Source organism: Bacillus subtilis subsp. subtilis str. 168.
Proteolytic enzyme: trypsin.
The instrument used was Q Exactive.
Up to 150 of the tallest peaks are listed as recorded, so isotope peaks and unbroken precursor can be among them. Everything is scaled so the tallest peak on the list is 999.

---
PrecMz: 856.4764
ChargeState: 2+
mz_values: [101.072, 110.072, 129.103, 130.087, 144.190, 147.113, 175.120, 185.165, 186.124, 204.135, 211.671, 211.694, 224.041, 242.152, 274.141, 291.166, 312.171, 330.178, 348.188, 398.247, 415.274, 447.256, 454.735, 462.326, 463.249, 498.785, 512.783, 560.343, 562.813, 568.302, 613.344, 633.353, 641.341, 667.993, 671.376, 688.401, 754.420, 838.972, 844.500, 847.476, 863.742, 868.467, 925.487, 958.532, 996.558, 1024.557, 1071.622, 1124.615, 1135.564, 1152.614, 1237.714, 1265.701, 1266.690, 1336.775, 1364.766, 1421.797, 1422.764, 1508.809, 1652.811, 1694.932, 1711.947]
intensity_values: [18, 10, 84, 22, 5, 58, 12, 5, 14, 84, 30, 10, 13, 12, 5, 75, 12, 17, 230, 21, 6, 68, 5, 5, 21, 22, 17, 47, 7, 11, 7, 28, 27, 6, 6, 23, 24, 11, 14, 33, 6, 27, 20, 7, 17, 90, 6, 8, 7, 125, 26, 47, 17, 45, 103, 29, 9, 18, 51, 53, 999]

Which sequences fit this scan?
AGLRNEINGVQLVGSGK, probability 99%

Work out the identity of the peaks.
101.07 → a2
129.10 → y1-H2O
130.09 → y1-NH3
147.11 → y1
186.12 → y2-H2O
204.14 → y2
242.15 → b3
274.14 → y3-NH3
291.17 → y3
330.18 → y4-H2O
348.19 → y4
398.25 → b4
447.26 → y5
454.74 → b9-NH3^2
463.25 → b9^2
512.78 → b10^2
560.34 → y6
568.30 → b11-NH3^2
613.34 → a6
633.35 → b12^2
641.34 → b6
671.38 → y7-NH3
688.40 → y7
754.42 → b7
844.50 → y9
847.48 → precursor-H2O^2
868.47 → b8
925.49 → b9
958.53 → y10
996.56 → a10
1024.56 → b10
1071.62 → y11
1124.62 → a11
1152.61 → b11
1265.70 → b12
1336.78 → a13
1364.77 → b13
1421.80 → b14
1508.81 → b15
1711.95 → precursor

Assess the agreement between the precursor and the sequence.
m/z calculated: 856.4761. Resulting error: +0.3 ppm.